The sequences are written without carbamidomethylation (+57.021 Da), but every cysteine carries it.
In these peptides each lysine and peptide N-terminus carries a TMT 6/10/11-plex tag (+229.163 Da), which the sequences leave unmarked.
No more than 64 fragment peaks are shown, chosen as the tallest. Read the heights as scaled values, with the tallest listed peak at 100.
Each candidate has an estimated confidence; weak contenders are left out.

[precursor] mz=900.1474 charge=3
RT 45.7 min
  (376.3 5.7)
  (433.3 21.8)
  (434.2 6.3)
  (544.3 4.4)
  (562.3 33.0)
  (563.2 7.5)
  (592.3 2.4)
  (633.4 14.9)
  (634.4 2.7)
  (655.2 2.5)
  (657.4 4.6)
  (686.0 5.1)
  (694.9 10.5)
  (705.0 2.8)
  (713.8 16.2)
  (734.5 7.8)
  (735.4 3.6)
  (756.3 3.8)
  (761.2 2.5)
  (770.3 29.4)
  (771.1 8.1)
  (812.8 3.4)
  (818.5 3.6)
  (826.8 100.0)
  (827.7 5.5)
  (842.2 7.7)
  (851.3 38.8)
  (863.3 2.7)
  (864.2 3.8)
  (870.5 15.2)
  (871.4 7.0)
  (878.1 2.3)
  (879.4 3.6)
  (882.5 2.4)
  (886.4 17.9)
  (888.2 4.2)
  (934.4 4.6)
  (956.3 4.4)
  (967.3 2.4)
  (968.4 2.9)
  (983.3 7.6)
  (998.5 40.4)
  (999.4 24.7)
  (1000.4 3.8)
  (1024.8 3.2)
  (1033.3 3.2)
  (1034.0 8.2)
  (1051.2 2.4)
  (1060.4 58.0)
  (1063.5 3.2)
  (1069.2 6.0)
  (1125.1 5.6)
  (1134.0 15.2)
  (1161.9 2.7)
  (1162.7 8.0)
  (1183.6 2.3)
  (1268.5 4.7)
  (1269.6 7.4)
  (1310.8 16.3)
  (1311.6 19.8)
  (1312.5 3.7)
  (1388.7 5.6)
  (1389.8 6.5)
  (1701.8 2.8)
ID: SGGLLNVQPSQPEVEAETAEGK
Match confidence: 0.99
Mods: only the fixed ones
Elemental formula: C110[13C]8H194N28[15N]2O41
Monoisotopic mass: 2697.4227 Da
Share of listed intensity explained: 53%
Bonds covered: 12 of 21
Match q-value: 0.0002
Precursor neutral mass: 2697.420 Da
Order taken from the database: S1-L5, N6-V7, P9-Q11, P12-V14
Peaks accounted for: 1060.4 b19-18^2+, 998.5 b8, 851.3 y14^2+, 562.3 y3, 999.4 b8 13C, 433.3 y2, 1310.8 b11, 1134.0 b20^2+, 870.5 b7, 633.4 y4, 694.9 y11^2+, 1034.0 b18^2+, 734.5 y5, 563.2 y3 13C, 871.4 b7 13C, 1389.8 b12-18, 434.2 y2 13C, 376.3 y1, 1388.7 y11, 657.4 b5, 934.4 y7, 735.4 y5 13C, 818.5 b14^2+, 1063.5 y8, 863.3 y6, 634.4 y4 13C

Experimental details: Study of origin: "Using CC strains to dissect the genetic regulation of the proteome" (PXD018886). Organism of origin: Mus musculus. Liver proteomes from male and female mice of 58 Collaborative Cross inbred strains were profiled to study genetic and sex regulation of protein abundance and map protein QTLs. Samples were multiplexed in twelve TMT11plex sets with a pooled reference channel, each fractionated before LC-MS/MS. Sample details: material: liver; strain: Collaborative Cross inbred strains (mixed); mixed: 10 Collaborative Cross mice of both sexes plus pooled reference channel. The protease used was trypsin. The mass spectrometer used was Orbitrap Fusion Lumos, with CID as the fragmentation method. The fragment scans are low resolution (about ±0.5 m/z).